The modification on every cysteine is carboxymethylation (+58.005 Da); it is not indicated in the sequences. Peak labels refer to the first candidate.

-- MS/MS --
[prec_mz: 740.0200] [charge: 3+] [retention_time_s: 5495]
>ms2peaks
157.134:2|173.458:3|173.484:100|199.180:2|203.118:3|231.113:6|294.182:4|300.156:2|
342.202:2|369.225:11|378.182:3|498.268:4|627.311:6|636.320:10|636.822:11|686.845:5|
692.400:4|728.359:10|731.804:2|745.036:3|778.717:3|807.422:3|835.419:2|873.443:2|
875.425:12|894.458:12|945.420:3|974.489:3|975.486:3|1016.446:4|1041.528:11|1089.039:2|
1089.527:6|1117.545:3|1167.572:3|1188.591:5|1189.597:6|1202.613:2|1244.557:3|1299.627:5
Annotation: 369.225 = y3 +PPR | 498.268 = y4 +E | 627.311 = y5 +E | 728.359 = y6 +T | 875.425 = y7 +F | 974.489 = y8 +V | 1089.527 = y9 +D | 1202.613 = y10 +L | 945.420 = b10 | 1016.446 = b11 +A | 1244.557 = b13 +LD | 157.134 = a2 | 300.156 = internal ALD | 975.486 = y8 iso1
Peptide: ALQSGQCAGAALDVFTEEPPR (highly likely, 90%)
PTMs: only the fixed ones; Theoretical neutral mass: 2217.0372 Da; Error: +0.4 ppm; Explained intensity: 25%; Bond coverage: 9 of 20; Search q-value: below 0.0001; Precursor neutral mass: 2217.038 Da; Residues the ladder does not order: A1-A10, P19-R21

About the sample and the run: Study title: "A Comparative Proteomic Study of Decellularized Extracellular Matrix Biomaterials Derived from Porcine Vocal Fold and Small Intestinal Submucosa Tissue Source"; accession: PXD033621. The sample was obtained from Sus scrofa. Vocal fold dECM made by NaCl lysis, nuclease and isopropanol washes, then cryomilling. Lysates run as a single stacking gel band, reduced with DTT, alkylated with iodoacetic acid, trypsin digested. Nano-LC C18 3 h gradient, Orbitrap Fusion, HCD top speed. Experimental condition: material: vocal fold; treatment: decellularized. Digestion enzyme: trypsin. Spectra were acquired on Orbitrap Fusion.